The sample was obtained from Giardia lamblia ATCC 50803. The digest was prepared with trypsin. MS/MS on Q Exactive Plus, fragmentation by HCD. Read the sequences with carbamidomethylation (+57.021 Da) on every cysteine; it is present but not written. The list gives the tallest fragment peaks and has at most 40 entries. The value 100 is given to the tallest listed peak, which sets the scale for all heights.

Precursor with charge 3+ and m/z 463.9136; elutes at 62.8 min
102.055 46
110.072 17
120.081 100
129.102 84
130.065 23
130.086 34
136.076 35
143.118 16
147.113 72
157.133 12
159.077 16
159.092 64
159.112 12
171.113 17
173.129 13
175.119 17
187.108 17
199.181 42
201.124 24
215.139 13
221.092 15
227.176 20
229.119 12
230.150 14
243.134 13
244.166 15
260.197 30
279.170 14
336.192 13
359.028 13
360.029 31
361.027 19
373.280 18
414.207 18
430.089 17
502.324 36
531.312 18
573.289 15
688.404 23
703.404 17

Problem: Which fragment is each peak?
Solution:
* 147.113 = y1 +K
* 260.197 = y2 +I
* 373.280 = y3 +L
* 502.324 = y4 +E
* 688.404 = y5 +W
* 230.150 = b2 +TK
* 573.289 = b5 +VED
* 129.102 = y1-18
* 130.086 = y1-17
* 336.192 = y5-17^2
* 102.055 = imm(E)
* 159.092 = imm(W)

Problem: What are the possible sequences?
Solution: TKVEDEWELIK - 99%

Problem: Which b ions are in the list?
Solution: b2 and b5.

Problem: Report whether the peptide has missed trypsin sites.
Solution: Yes: after K2 (1 in all).

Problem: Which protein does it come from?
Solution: Stress-induced-phosphoprotein 1 (GL50803_0027310, A8BX22, Giardia intestinalis), residues 356 to 366.